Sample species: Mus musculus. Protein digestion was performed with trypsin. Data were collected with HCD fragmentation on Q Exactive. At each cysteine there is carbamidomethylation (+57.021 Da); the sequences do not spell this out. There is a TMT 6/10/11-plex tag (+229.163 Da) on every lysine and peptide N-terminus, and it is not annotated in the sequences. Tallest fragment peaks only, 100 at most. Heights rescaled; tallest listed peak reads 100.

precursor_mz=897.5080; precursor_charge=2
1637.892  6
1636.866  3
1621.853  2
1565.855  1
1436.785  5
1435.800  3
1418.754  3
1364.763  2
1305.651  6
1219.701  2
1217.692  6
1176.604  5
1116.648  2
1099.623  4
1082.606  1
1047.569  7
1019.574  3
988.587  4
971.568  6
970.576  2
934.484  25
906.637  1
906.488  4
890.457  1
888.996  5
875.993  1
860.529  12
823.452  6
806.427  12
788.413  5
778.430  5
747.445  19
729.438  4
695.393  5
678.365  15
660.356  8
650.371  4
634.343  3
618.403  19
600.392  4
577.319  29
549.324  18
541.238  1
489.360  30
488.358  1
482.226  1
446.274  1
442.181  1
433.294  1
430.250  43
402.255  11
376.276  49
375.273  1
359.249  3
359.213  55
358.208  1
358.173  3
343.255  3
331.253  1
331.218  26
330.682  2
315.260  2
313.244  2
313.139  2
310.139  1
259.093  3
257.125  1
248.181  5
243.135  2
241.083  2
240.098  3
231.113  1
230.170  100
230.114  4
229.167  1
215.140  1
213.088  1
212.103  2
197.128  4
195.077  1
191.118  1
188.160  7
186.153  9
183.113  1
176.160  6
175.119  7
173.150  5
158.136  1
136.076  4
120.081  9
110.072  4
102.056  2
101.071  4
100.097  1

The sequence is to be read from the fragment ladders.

From precursor m/z 897.5080 and charge 2+, the neutral mass comes to 1793.001 Da.

y ions in order from the C-terminus, measured from water plus a proton (19.018):
y1 376.276: +357.258 = K(+229.16)
y2 489.360: +113.084 = L/I
y3 618.403: +129.043 = E
y4 747.445: +129.042 = E
y5 860.529: +113.084 = L/I
y6 988.587: +128.058 = Q
y7 1116.648: +128.061 = Q
y8 1217.692: +101.044 = T
y9 1364.763: +147.071 = F
y10 1435.800: +71.037 = A
Last y ion to whole peptide (MH+): 358.21 = possibly E, after taking off the terminal +229.16

The b ions, taken from the N-terminus, build up from a proton (1.007):
b1 359.213: +358.206 = possibly E, after taking off the terminal +229.16
b2 430.250: +71.037 = A
b3 577.319: +147.069 = F
b4 678.365: +101.046 = T
b5 806.427: +128.062 = Q
b6 934.484: +128.057 = Q
b7 1047.569: +113.085 = L/I
b8 1176.604: +129.035 = E
b9 1305.651: +129.047 = E
The whole peptide (MH+ - H2O) lies 470.35 above the last b ion, matching possibly K(+229.16) + L/I (order not shown)

These singly charged ions give only part of the sequence: [gap 358.206]AFTQQLEELK. L is written for L/I.

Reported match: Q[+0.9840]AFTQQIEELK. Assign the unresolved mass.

[+229.1629]-Q[+0.9840] accounts for the 358.206 gap (calc. 358.206).
The whole peptide comes to 1792.998 Da, against 1793.001 measured.

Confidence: firm
What each peak is: 101.071 immonium Q, 102.056 immonium E, 120.081 immonium F, 212.103 int. TQ-H2O, 215.140 int. IE-CO, 230.114 int. TQ, 230.170 tag ion, 241.083 int. EE-H2O, 243.135 int. IE, 257.125 int. QQ, 259.093 int. EE, 331.218 a1, 358.173 int. TQQ, 359.213 b1, 359.249 y1-NH3, 376.276 y1, 402.255 a2, 430.250 b2, 489.360 y2, 549.324 a3, 577.319 b3, 600.392 y3-H2O, 618.403 y3, 650.371 a4, 660.356 b4-H2O, 678.365 b4, 729.438 y4-H2O, 747.445 y4, 778.430 a5, 788.413 b5-H2O, 806.427 b5, 860.529 y5, 888.996 precursor-NH3++, 906.488 a6, 934.484 b6, 970.576 y6-H2O, 971.568 y6-NH3, 988.587 y6, 1019.574 a7, 1047.569 b7, 1099.623 y7-NH3, 1116.648 y7, 1176.604 b8, 1217.692 y8, 1305.651 b9, 1364.763 y9, 1435.800 y10